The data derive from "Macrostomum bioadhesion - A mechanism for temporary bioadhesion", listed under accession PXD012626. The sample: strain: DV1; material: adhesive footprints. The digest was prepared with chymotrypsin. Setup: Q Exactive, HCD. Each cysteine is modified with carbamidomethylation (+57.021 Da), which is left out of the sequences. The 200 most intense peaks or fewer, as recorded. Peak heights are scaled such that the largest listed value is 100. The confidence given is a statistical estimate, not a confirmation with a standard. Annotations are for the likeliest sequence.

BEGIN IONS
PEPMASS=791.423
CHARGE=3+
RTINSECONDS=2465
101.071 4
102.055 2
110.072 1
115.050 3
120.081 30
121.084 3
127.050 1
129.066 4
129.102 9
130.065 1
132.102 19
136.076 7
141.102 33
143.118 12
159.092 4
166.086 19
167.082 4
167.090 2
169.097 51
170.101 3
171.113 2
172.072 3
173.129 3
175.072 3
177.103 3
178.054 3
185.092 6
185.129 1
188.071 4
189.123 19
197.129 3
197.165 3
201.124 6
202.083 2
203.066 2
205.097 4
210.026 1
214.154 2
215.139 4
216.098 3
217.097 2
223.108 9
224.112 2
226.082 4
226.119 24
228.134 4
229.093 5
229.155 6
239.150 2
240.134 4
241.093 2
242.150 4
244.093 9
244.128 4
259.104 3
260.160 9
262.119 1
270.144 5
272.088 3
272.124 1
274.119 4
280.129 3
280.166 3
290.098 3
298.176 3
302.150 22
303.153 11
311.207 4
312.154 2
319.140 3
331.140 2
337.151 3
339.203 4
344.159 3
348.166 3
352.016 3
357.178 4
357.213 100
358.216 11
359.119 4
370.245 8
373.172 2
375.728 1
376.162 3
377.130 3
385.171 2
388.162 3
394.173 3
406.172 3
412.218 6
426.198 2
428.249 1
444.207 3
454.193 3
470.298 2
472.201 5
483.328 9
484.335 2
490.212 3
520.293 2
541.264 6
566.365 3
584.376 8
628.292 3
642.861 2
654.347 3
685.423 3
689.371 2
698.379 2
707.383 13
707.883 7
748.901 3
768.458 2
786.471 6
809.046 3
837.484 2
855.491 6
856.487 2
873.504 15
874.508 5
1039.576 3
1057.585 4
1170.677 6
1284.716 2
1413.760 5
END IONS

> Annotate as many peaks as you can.
132.102 y1 +L; 189.123 y2 +G; 260.160 y3 +A; 357.213 y4 +P; 470.298 y5 +L; 370.245 b3 +KQI; 483.328 b4 +L; 584.376 b5 +T; 685.423 b6 +T; 786.471 b7 +T; 873.504 b8 +S; 1057.585 b10 +PS; 1170.677 b11 +L; 1284.716 b12 +N; 642.861 b12²⁺; 1413.760 b13 +E; 707.383 b13²⁺; 171.113 y2-H2O; 242.150 y3-H2O; 339.203 y4-H2O; 654.347 y7-H2O; 239.150 b2-H2O; 240.134 b2-NH3; 120.081 b2-H2O²⁺; 566.365 b5-H2O; 768.458 b7-H2O; 855.491 b8-H2O; 428.249 b8-H2O²⁺; 1039.576 b10-H2O; 520.293 b10-H2O²⁺; 698.379 b13-H2O²⁺; 226.119 internal-PAG; 272.088 internal-SSD-H2O; 272.124 internal-SPS; 280.166 internal-PSL-H2O; 290.098 internal-SSD; 298.176 internal-PSL; 357.178 internal-LNE; 373.172 internal-TSPS; 377.130 internal-SSDS; 412.218 internal-PSLN; 444.207 internal-SLNE; 541.264 internal-PSLNE; 101.071 imm(Q); 102.055 imm(E); 358.216 y4 isotope; 484.335 b4 isotope; 707.883 b13²⁺ isotope; 856.487 b8-H2O isotope; 874.508 b8 isotope

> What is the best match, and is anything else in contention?
  KQILTTTSPSLNELSSDSLPAGL (99%)

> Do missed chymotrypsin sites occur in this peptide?
Yes, 3; the enzyme did not cut after L4, L11 and L14.

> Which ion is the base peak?
The m/z 357.213 peak is y4, meaning the last 4 residues (PAGL), charge 1+.